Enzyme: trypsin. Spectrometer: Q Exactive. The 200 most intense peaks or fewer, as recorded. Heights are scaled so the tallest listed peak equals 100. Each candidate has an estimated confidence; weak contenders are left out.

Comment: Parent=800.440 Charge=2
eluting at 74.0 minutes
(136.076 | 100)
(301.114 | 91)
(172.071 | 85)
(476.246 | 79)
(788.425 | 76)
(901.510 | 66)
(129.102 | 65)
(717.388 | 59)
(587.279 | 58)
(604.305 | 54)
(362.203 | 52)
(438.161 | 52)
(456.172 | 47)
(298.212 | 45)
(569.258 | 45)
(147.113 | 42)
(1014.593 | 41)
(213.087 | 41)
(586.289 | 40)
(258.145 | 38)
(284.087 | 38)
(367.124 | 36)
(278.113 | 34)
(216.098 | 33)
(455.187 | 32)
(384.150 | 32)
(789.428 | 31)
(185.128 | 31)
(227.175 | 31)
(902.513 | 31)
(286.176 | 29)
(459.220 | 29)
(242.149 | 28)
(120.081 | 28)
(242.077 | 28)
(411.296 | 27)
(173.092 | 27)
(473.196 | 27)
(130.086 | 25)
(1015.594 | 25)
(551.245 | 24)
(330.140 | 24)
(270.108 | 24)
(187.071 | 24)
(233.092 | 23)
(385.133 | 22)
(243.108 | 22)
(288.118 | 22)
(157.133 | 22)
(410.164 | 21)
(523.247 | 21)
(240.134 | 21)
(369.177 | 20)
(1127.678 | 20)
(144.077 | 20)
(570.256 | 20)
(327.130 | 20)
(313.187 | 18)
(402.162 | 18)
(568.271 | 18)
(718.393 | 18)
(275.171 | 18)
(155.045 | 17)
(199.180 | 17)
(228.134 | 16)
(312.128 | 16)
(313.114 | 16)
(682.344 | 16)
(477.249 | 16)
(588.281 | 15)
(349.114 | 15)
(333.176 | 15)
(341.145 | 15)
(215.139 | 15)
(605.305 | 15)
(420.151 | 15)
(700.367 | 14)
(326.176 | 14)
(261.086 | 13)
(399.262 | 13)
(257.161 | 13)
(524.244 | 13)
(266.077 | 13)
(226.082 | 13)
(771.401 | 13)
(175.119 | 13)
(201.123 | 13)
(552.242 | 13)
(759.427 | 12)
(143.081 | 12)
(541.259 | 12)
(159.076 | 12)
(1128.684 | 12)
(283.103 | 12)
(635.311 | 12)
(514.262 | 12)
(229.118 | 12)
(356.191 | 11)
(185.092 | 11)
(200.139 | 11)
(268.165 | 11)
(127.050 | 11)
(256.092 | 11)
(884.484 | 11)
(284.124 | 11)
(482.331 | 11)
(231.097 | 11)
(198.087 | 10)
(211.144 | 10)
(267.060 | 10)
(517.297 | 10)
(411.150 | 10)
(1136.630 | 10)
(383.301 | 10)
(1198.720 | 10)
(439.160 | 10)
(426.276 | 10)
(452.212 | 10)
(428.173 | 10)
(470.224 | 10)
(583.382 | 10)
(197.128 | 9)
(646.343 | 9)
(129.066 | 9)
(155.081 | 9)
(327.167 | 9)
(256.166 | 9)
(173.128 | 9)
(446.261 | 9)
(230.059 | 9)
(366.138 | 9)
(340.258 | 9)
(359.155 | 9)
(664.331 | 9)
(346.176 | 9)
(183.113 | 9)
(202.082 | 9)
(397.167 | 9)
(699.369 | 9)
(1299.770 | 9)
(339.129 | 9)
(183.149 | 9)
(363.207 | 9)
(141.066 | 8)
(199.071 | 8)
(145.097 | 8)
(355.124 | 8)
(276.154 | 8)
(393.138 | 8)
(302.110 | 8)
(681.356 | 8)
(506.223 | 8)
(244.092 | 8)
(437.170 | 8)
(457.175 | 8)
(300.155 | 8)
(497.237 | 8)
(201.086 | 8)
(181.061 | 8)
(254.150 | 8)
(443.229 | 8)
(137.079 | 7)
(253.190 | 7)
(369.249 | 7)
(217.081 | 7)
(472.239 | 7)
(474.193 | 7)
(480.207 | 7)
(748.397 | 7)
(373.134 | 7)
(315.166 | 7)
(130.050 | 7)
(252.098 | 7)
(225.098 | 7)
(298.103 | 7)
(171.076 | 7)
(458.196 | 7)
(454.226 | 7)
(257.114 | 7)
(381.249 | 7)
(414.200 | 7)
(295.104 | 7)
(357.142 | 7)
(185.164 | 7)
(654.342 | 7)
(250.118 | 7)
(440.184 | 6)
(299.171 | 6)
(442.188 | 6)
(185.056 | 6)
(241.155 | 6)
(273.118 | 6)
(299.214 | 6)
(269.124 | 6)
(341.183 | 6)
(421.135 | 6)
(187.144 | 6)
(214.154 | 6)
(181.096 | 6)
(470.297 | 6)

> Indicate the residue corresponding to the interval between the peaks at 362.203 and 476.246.
Peak-to-peak difference 114.043; matches asparagine (N), residue mass 114.043.

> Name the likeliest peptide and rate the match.
NGETALLLAIQNSQK (very high)

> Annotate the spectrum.
129.10: y1-H2O+, 130.09: y1-NH3+, 144.08: a2+, 145.10: int TA-CO, 147.11: y1+, 155.05: b2-NH3+, 155.08: int TA-H2O, 157.13: int AL-CO, 159.08: int GE-CO, 172.07: b2+, 173.09: int TA, 185.13: int AL, 187.07: int GE, 198.09: int SQ-H2O, 199.18: int LL-CO, 202.08: int NS, 213.09: int ET-H2O, 214.15: int IQ-CO, 216.10: int SQ, 227.18: int LL, 231.10: int ET, 242.15: int IQ, 243.11: int QN, 257.16: y2-H2O+, 258.15: y2-NH3+, 268.17: int TAL-H2O, 270.11: int GET-H2O, 273.12: a3+, 275.17: y2+, 283.10: b3-H2O+, 284.09: b3-NH3+, 286.18: int TAL, 288.12: int GET, 298.21: int ALL, 299.21: int ALL isotope, 301.11: b3+, 312.13: int QNS-H2O, 313.19: int AIQ, 330.14: int QNS, 340.26: int LLL, 356.19: int IQN, 359.16: int GETA, 362.20: y3+, 363.21: y3+ isotope, 384.15: b4-H2O+, 385.13: b4-NH3+, 399.26: int TALL, 402.16: b4+, 411.30: int ALLL, 455.19: b5-H2O+, 456.17: b5-NH3+, 457.18: b5-NH3+ isotope, 458.20: int QNSQ, 459.22: y4-NH3+, 473.20: b5+, 476.25: y4+, 477.25: y4+ isotope, 568.27: b6-H2O+, 569.26: b6-NH3+, 570.26: b6-NH3+ isotope, 587.28: y5-NH3+, 588.28: y5-NH3+ isotope, 604.31: y5+, 605.31: y5+ isotope, 681.36: b7-H2O+, 682.34: b7-NH3+, 699.37: b7+, 700.37: y6-NH3+, 717.39: y6+, 718.39: y6+ isotope, 771.40: y7-NH3+, 788.43: y7+, 789.43: y7+ isotope, 884.48: y8-NH3+, 901.51: y8+, 902.51: y8+ isotope, 1014.59: y9+, 1015.59: y9+ isotope, 1127.68: y10+, 1128.68: y10+ isotope, 1198.72: y11+, 1299.77: y12+

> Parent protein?
Ankyrin repeat protein (TDE_2693, Q73J83), residues 813 to 827.

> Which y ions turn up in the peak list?
y1, y2, y3, y4, y5, y6, y7, y8, y9, y10, y11 and y12.

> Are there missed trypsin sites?
No missed sites.